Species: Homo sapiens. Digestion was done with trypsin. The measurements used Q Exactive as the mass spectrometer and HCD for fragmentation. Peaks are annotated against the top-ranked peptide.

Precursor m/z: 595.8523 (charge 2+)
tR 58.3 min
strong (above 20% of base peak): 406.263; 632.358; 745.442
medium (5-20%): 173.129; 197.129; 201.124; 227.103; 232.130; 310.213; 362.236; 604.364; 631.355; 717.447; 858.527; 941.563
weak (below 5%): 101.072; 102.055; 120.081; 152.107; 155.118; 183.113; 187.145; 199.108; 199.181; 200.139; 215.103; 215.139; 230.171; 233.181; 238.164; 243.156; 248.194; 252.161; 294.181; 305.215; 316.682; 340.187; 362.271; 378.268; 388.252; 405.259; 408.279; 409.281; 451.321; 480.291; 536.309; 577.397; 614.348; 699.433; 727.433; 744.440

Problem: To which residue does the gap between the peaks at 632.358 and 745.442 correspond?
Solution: Subtraction gives 113.084, which matches the residue mass of leucine or isoleucine (L/I) (113.084).

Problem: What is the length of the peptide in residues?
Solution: Length: 8 residues.

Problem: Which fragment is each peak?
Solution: 102.055 is immonium E; 173.129 is int. TV-CO; 183.113 is int. TV-H2O; 187.145 is int. LT-CO; 197.129 is int. LT-H2O; 199.108 is int. PE-CO; 201.124 is int. TV; 215.103 is y2-NH3; 215.139 is int. LT; 227.103 is int. PE; 232.130 is y2; 305.215 is cleaved tag; 340.187 is int. PEI; 378.268 is a1; 406.263 is b1; 604.364 is a3; 614.348 is b3-H2O; 632.358 is b3; 717.447 is a4; 727.433 is b4-H2O; 745.442 is b4; 858.527 is b5; 941.563 is b6-H2O

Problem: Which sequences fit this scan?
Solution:
* [+304.2071]-TPEILTVN: 99%

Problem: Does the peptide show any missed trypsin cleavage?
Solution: Zero.

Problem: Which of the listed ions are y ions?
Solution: y2.

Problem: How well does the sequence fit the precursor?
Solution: m/z (calc) = 595.8512; error = +1.8 ppm.

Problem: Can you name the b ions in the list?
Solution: b1, b3, b4 and b5.